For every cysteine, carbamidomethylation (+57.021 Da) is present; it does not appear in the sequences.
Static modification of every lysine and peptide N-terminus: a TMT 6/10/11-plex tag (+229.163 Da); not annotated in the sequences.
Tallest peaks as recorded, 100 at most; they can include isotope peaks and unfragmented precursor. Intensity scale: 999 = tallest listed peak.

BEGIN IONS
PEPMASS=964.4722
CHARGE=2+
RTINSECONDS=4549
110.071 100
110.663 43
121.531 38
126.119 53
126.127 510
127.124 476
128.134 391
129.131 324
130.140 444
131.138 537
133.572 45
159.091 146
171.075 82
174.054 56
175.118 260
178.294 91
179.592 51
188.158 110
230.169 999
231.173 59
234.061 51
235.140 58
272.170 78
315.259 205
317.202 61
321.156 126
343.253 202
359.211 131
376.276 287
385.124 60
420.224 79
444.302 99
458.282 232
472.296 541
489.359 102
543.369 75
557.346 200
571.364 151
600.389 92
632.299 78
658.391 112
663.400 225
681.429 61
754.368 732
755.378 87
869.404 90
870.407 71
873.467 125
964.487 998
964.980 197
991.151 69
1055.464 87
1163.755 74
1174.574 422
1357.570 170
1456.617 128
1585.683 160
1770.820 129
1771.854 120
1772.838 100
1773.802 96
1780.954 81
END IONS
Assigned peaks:
175.118: y1
754.368: y5
869.404: y6
1055.464: y8
1357.570: y11
1585.683: y13
343.253: b1
472.296: b2
571.364: b3
658.391: b4
1174.574: b9
321.156: y2-NH3
420.224: y3-NH3
315.259: a1
444.302: a2
543.369: a3
159.091: immonium W
230.169: tag ion
126.119: reporter
126.127: reporter
127.124: reporter
128.134: reporter
129.131: reporter
130.140: reporter
131.138: reporter
231.173: tag ion iso1
755.378: y5 iso1
870.407: y6 iso1
Proposed peptide: LEVSTNGEDWMVYR [99%]
Elemental formula: C82[13C]4H131N20[15N]O27S; Precursor error: -2.6 ppm; Intensity explained: 63%; Cleavages seen: 8 of 13; Order not shown by the fragments: T5-N6, G7-E8, W10-Y13

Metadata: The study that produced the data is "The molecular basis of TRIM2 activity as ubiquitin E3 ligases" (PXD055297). The study's record names Homo sapiens and Mus musculus. Sample conditions: method: TMT isobaric labelling, high pH reversed-phase fractionation, nanoLC-MS/MS DDA; fraction: fraction 11. Digestion: trypsin. The spectra were recorded with HCD fragmentation.